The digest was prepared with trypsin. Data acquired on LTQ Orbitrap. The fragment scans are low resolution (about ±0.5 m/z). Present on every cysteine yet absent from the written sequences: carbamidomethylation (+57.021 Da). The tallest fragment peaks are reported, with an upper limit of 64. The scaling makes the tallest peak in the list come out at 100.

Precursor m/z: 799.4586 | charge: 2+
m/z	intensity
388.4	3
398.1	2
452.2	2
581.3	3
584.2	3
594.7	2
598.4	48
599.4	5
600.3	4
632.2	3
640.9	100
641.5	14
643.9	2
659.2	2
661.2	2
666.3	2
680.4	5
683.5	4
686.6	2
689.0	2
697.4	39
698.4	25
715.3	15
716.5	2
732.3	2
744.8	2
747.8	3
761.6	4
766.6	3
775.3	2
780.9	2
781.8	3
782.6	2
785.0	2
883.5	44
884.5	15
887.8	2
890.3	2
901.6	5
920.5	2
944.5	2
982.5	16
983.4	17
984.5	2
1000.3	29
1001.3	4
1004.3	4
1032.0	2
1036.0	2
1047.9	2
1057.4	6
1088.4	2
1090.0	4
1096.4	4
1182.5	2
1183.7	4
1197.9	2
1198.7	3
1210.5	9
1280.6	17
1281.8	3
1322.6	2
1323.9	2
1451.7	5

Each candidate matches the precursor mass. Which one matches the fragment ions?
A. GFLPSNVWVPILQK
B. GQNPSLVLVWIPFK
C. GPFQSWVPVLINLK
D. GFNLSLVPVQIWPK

The answer is A.

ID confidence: 99%
Peak annotations:
| m/z | ion |
|---|---|
| 640.9 | y11 2+ |
| 598.4 | y5 |
| 883.5 | y7 |
| 697.4 | y6 |
| 1000.3 | b9 |
| 1280.6 | y11 |
| 983.4 | b9-NH3 |
| 982.5 | y8 |
| 715.3 | b7 |
| 884.5 | y7 13C |
| 1210.5 | b11 |
| 680.4 | y6-NH3 |
| 599.4 | y5 13C |
| 1451.7 | b13 |
| 901.6 | b8 |
| 1183.7 | y10 |
| 1001.3 | b9 13C |
| 388.4 | y3 |
| 1281.8 | y11 13C |
| 581.3 | y5-NH3 |
| 1182.5 | a11 |
| 716.5 | b7 13C |
| 984.5 | b9-NH3 13C |